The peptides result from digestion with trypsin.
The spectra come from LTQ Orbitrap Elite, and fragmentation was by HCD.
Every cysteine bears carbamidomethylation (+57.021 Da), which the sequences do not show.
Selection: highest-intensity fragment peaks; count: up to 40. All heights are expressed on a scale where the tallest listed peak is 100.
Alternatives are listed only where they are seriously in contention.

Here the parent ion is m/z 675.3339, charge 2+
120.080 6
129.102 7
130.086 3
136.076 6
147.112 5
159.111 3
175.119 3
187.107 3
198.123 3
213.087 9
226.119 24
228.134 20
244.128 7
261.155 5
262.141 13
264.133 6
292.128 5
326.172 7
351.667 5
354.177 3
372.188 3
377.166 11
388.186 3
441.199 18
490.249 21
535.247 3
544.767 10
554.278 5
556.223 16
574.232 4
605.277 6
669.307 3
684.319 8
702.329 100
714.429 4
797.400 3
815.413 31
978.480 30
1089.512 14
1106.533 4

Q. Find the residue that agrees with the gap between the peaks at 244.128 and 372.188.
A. Measured gap 128.060 versus residue mass 128.059: a match to glutamine (Q).

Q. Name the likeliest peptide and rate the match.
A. GSVQYLPDLDDK (confidence 0.99)

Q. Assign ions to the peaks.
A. 129.102: y_1-18 | 130.086: y_1-17 | 136.076: imm. Y | 147.112: y_1 | 159.111: int SV-28 | 187.107: int SV | 213.087: int PD | 226.119: b_3-18 | 228.134: int VQ | 244.128: b_3 | 262.141: y_2 | 264.133: int QY-28 | 292.128: int QY | 326.172: int LPD | 351.667: y_6(2+) | 354.177: b_4-18 | 372.188: b_4 | 377.166: y_3 | 441.199: int PDLD | 490.249: y_4 | 535.247: b_5 | 544.767: y_9-18(2+) | 556.223: int PDLDD | 605.277: y_5 | 684.319: y_6-18 | 702.329: y_6 | 797.400: y_7-18 | 815.413: y_7 | 978.480: y_8 | 1089.512: y_9-17 | 1106.533: y_9

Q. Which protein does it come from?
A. Fetuin-B (FETUB, Q9UGM5), residues 302 to 313.

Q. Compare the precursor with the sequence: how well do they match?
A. The computed m/z is 675.3328; the error is therefore +1.6 ppm.

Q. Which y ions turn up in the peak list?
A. y1, y2, y3, y4, y5, y6, y7, y8 and y9.